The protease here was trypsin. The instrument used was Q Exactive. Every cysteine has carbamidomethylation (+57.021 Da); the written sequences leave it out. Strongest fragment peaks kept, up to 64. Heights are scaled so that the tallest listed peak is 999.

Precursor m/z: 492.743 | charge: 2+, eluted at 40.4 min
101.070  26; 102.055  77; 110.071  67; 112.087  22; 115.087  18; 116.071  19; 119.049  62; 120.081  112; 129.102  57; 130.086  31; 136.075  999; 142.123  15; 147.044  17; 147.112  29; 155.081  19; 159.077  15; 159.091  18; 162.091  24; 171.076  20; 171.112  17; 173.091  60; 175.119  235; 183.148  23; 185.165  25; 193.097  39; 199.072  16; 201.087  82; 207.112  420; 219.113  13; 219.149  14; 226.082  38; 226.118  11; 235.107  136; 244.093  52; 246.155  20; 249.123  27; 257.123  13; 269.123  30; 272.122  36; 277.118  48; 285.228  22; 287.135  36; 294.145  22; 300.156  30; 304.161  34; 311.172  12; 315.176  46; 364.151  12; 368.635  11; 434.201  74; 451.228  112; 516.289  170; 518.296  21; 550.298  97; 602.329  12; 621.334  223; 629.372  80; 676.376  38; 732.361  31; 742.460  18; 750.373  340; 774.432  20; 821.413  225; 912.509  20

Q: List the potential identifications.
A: YAEAVFER, probability 99%

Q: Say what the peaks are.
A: y1 at 175.119 | y2 at 304.161 | y3 at 451.228 | y4 at 550.298 | y5 at 621.334 | y5^2 at 311.172 | y6 at 750.373 | y7 at 821.413 | b2 at 235.107 | b3 at 364.151 | y2-NH3 at 287.135 | y3-NH3 at 434.201 | y6-H2O at 732.361 | a2 at 207.112 | internal AV at 171.112 | internal AE-CO at 173.091 | internal AE at 201.087 | internal FE-CO at 249.123 | internal AEA at 272.122 | internal FE at 277.118 | internal EAV at 300.156 | imm E at 102.055 | imm R-NH3 at 112.087 | imm F at 120.081 | imm Y at 136.075

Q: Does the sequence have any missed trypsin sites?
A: Count: 0.

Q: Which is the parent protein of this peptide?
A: DNA topoisomerase (ATP-hydrolyzing) (HMPREF9195_02075, A0AA87TE83, Treponema medium), residues 137 to 144.

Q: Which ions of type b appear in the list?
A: b2 and b3.